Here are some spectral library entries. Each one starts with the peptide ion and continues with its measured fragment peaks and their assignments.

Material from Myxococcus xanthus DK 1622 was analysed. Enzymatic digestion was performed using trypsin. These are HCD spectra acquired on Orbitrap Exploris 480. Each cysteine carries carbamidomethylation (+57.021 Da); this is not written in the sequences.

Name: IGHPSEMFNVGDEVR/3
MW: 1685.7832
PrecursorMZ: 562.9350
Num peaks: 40
274.188 187 y2
286.104 138
304.114 352
308.171 117 b3
360.161 86
362.678 86
377.229 160
403.232 146 y3
407.162 73
430.241 210
435.154 102
436.218 86
518.257 139 y4
543.262 78
575.279 999 y5
577.309 728
621.302 158 b6
656.403 95
667.389 249
674.349 239 y6
690.396 300
730.332 101
752.341 330 b7
753.466 73
765.412 76
771.363 116 y7-NH3
785.410 128
788.393 202 y7
793.888 125
821.431 144
876.410 99
877.406 130
878.398 144
893.475 72
897.497 114
899.406 146 b8
918.441 79 y8-NH3
936.463 250
993.430 197
1013.454 223 b9
Chance of being right: 99%